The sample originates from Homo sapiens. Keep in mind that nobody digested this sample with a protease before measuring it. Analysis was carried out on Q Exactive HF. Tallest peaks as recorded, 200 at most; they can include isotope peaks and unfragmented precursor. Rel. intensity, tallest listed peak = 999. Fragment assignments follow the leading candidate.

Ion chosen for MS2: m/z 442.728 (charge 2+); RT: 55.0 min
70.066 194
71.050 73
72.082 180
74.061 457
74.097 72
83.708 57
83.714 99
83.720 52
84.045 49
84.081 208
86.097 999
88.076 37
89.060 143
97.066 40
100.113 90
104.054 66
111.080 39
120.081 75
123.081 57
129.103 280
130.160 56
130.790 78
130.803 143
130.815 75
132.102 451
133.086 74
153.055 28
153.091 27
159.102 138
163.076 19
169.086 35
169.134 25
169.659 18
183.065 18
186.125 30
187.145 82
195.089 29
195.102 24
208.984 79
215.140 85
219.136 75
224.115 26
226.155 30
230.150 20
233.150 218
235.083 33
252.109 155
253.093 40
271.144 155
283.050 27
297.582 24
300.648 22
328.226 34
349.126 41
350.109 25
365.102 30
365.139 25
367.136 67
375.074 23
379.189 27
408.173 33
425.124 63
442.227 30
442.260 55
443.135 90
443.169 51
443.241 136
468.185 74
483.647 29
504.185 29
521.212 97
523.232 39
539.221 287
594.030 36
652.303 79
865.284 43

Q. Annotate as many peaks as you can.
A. 132.102 y1, 233.150 y2, 252.109 b2, 367.136 b3, 468.185 b4, 539.221 b5, 652.303 b6, 215.140 y2-H2O, 328.226 y3-H2O, 235.083 b2-NH3, 349.126 b3-H2O, 350.109 b3-NH3, 521.212 b5-H2O, 224.115 a2, 74.061 imm T, 86.097 imm L/I

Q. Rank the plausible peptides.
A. NHDTALTL
How sure: confident, 99%

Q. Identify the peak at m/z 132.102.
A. The ion y1 accounts for m/z 132.102: the last residue (L), charge 1+.

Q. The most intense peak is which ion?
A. The signal at m/z 86.097 corresponds to imm L/I, namely the immonium ion of leucine or isoleucine.

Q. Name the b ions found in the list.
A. b2, b3, b4, b5 and b6.

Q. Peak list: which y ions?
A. y1 and y2.